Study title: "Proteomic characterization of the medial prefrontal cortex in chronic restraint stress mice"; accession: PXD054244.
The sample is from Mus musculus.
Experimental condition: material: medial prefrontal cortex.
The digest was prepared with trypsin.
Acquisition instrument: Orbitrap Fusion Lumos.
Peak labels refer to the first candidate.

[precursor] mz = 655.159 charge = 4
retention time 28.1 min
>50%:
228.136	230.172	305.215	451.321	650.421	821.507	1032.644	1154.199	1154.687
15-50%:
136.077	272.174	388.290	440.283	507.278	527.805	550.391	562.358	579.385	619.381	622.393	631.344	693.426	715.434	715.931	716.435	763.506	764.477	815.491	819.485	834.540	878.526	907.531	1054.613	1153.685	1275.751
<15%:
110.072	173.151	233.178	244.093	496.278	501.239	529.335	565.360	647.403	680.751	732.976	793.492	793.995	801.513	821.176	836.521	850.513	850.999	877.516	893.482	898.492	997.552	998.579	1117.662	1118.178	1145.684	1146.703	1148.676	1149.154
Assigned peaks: y1 451.321, y2 579.385, y3 650.421, y4 763.506, y5 834.540, y7 1032.644, y8^2 732.976, b2 507.278, b4 1054.613, b4^2 527.805, b5 1153.685, b6^2 793.492, b6^3 529.335, y2-NH3 562.358, whole tag 305.215, b6^2+i 793.995
Peptide: [+304.2071]-SDK[+304.2071]DVK[+304.2071]PTALAQK[+304.2071] (0.99)
PTMs: a TMTpro tag on the N-terminus, a TMTpro tag on K3, a TMTpro tag on K6 and a TMTpro tag on K13; Formula: C92[13C]28H205N21[15N]8O33; Monoisotopic mass: 2616.5957 Da; Share of listed intensity explained: 34%; Bond coverage: 9 of 12; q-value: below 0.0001; Protein: Sacsin (Sacs, Q9JLC8); Order not fixed by the main ion series: S1-D2, K3-D4, P7-T8